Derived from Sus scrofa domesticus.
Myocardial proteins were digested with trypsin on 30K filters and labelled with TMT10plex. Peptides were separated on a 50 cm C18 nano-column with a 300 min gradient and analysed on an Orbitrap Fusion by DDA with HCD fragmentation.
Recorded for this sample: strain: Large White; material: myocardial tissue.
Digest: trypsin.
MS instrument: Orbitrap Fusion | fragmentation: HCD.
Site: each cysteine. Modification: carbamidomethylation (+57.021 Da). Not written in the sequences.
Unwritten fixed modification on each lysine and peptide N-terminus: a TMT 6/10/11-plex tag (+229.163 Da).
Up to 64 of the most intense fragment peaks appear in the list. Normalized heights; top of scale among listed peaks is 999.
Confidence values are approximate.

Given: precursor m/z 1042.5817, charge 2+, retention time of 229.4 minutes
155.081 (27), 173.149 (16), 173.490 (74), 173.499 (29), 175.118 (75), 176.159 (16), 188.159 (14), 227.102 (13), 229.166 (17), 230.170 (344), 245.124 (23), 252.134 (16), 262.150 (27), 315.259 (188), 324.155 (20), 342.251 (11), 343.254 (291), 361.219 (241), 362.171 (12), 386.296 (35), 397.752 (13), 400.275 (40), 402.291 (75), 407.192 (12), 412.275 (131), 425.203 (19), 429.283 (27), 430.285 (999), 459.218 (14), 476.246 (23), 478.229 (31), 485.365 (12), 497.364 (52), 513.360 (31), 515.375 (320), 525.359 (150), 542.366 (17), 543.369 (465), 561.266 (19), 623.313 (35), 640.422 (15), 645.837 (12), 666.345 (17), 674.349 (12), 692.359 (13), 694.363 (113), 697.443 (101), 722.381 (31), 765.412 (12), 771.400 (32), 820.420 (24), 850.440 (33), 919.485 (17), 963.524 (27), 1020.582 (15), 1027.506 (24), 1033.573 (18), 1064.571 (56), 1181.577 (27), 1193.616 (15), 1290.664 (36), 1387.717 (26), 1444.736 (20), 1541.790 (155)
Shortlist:
1. ISIPGPPETLQVFDVSR	99%
PTMs: only the fixed ones
Chemical formula: C92[13C]4H155N22[15N]O28
Calculated monoisotopic mass: 2083.1516 Da
Precursor mass error: -1.3 ppm
Share of listed intensity explained: 88%
Residues whose order the peaks leave open: none
Labelled peaks:
int PG	155.081
y1	175.118
int PE	227.102
tag ion	230.170
y2-NH3	245.124
int PGP	252.134
y2	262.150
a1	315.259
int PPE	324.155
b1	343.254
y3	361.219
int VFD	362.171
a2	402.291
b2-H2O	412.275
int PPET	425.203
b2	430.285
y4-NH3	459.218
y4	476.246
int PGPPE	478.229
a3	515.375
b3-H2O	525.359
b3	543.369
y5	623.313
b4	640.422
y11++	645.837
int PPETLQ	666.345
y12++	694.363
b5	697.443
y6	722.381
y14++	771.400
y7	850.440
y8	963.524
b8	1020.582
precursor-H2O++	1033.573
y9	1064.571
y10	1193.616
y11	1290.664
y12	1387.717
y13	1444.736
y14	1541.790